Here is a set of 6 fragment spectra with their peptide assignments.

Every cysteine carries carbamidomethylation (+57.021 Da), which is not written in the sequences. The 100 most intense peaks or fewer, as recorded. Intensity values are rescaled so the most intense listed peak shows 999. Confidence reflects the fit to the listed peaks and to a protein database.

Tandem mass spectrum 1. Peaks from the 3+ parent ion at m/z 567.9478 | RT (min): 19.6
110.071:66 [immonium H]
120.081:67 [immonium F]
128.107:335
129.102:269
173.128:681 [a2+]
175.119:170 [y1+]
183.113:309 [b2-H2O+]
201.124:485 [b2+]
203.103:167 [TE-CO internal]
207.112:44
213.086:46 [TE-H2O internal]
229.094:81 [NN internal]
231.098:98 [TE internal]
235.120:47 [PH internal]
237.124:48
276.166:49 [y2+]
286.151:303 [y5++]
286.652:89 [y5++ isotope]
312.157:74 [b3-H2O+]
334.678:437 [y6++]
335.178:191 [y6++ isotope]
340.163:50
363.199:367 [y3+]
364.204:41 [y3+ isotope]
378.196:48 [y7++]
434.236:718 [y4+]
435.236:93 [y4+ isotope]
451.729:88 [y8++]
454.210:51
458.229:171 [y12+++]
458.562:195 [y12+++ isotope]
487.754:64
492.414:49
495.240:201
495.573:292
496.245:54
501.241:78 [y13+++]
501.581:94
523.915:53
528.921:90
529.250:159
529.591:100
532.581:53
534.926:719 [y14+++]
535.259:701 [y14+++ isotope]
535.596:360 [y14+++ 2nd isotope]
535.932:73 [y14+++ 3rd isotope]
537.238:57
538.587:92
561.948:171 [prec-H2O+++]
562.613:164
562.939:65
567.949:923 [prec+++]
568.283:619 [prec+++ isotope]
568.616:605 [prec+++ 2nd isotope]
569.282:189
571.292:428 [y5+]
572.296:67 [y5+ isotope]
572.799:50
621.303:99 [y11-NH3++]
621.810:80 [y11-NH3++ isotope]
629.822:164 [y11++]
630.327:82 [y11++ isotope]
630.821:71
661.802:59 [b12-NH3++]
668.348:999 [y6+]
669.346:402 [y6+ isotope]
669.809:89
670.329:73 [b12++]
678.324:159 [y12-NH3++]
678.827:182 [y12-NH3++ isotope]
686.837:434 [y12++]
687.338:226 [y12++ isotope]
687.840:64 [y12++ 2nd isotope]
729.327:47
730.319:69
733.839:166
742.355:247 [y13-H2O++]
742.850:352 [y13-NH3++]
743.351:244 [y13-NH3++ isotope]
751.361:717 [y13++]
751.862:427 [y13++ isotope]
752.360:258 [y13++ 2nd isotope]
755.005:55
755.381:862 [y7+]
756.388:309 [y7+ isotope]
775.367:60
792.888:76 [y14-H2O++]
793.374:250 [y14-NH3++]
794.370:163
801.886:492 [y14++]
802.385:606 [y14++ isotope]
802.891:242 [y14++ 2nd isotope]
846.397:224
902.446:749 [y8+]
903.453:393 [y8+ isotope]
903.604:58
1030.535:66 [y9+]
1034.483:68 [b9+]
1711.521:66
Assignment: VTENNNKFSPHASTR (0.99)
Mass error: -0.9 ppm

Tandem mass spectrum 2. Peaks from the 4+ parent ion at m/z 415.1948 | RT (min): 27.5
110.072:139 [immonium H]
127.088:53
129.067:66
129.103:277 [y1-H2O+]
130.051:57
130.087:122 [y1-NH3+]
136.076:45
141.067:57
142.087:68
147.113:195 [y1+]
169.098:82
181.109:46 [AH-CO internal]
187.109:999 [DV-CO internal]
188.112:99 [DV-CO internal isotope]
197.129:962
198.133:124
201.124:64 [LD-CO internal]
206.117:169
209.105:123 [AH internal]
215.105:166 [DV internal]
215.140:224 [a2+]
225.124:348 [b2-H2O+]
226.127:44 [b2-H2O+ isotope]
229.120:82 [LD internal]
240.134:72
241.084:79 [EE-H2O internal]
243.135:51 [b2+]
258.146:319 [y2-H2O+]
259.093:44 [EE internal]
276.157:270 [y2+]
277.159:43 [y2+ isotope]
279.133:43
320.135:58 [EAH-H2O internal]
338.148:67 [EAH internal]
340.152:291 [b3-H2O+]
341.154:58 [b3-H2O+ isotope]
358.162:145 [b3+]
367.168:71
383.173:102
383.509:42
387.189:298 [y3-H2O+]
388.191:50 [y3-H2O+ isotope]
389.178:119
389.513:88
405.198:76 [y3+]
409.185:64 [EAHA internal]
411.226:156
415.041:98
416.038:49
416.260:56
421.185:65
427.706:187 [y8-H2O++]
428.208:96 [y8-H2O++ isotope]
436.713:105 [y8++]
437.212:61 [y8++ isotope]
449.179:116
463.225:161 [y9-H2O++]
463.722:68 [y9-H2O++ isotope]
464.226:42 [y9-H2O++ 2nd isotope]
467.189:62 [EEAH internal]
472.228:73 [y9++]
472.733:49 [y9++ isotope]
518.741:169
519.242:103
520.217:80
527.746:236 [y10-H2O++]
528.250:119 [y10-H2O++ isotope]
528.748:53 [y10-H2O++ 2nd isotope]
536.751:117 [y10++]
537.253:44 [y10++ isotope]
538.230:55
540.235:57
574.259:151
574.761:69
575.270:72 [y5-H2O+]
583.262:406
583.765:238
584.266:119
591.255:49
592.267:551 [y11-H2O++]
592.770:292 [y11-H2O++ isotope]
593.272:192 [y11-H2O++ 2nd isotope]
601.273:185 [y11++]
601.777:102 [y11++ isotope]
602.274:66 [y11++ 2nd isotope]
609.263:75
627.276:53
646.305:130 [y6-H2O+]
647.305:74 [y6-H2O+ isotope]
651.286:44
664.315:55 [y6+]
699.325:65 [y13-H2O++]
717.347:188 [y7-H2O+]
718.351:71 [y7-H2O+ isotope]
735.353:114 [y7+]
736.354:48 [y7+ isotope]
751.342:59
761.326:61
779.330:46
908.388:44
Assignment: ELDVEEAHAASTEEK (0.99)
Mass error: +1.3 ppm

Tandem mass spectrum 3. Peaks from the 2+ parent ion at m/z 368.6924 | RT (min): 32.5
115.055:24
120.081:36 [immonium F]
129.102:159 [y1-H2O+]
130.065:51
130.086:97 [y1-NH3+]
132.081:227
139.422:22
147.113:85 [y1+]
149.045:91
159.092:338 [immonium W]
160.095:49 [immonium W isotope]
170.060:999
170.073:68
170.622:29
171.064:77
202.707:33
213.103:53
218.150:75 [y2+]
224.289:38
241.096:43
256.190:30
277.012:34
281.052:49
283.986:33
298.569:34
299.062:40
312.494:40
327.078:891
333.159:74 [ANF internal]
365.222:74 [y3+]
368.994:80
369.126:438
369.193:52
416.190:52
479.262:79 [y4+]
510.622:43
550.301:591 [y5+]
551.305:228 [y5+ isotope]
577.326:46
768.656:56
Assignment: WANFAK (0.99)
Mass error: -0.2 ppm

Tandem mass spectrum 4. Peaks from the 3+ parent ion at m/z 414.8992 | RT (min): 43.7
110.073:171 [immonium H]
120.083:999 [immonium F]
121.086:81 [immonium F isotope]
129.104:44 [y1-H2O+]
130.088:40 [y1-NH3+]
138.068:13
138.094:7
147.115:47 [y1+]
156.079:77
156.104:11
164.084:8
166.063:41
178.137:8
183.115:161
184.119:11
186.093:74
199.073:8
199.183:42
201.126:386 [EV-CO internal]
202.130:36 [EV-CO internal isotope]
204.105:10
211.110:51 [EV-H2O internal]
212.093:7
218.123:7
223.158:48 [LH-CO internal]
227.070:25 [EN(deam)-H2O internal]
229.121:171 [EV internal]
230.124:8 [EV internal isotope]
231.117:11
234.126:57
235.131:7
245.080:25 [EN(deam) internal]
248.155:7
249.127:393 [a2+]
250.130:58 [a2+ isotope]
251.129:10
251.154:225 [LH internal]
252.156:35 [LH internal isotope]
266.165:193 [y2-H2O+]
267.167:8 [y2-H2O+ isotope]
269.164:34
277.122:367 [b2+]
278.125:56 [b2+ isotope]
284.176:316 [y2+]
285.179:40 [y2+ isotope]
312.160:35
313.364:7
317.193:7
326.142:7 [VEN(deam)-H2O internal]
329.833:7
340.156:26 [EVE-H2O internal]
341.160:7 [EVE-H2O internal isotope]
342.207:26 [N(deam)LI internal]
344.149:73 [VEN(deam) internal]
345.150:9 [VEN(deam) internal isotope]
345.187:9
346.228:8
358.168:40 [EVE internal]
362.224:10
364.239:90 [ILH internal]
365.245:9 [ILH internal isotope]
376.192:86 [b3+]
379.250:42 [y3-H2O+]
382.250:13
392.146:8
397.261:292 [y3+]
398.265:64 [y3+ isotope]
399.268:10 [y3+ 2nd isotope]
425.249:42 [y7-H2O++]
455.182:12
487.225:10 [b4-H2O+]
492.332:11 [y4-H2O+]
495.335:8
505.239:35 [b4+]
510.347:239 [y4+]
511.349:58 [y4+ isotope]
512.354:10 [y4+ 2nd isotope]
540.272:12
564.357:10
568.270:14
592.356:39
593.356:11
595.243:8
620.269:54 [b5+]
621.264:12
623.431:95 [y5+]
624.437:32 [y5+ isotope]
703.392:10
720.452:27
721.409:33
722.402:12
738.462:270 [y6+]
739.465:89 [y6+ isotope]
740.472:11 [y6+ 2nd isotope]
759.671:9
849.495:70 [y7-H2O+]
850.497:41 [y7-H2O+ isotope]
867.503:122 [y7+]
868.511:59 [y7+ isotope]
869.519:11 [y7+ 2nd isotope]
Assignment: FEVEN(deam)LILHK (0.99)
Mass error: +8.2 ppm

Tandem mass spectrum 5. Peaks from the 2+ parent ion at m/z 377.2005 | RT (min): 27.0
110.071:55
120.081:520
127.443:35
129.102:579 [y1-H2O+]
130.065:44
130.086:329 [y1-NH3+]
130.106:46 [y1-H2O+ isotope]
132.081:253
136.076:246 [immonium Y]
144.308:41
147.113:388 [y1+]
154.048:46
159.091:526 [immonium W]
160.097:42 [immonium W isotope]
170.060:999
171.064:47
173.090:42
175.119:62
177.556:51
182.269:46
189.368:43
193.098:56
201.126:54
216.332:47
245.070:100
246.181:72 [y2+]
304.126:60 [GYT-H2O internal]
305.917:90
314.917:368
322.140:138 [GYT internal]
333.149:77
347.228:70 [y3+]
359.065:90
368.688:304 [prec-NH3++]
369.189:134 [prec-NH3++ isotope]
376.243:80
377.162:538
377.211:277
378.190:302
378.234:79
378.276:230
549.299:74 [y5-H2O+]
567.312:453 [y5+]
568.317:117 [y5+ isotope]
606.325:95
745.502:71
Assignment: WGYTVK (0.95)
Mass error: +1.0 ppm

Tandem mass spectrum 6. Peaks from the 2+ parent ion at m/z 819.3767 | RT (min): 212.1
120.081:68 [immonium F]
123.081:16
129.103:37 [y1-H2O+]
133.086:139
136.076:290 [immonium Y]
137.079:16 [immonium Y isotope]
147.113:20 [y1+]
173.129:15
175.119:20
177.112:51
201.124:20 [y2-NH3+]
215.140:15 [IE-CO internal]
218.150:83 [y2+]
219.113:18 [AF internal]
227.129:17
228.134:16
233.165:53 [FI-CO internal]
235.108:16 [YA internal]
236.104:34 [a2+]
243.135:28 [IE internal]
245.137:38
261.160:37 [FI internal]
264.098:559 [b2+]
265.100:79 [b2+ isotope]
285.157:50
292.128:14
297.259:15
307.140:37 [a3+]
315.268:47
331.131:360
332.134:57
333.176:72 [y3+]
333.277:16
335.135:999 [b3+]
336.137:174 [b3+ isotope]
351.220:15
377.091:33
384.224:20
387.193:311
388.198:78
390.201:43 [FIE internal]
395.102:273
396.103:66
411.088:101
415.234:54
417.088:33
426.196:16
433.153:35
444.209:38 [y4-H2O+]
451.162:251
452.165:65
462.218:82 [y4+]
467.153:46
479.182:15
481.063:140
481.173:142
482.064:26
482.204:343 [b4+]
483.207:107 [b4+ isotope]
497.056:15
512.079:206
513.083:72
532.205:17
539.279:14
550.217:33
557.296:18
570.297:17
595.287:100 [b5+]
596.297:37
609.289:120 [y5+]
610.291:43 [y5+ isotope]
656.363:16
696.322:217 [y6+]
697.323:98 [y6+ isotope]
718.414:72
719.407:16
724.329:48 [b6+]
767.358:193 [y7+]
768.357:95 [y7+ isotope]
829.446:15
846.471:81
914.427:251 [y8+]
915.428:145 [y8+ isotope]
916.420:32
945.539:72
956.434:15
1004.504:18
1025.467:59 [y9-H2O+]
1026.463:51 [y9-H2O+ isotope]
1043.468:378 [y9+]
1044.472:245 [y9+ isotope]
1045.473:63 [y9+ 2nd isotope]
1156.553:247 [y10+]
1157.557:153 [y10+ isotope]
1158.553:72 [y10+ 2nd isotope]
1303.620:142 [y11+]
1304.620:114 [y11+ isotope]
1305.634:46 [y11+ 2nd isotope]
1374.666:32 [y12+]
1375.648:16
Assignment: (carb)-GYAFIEFASFEDAK (0.99)
Mass error: -1.3 ppm

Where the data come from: The biological source of the sample is Homo sapiens. Digestion of the proteins employed trypsin. The experiment used HCD for fragmentation.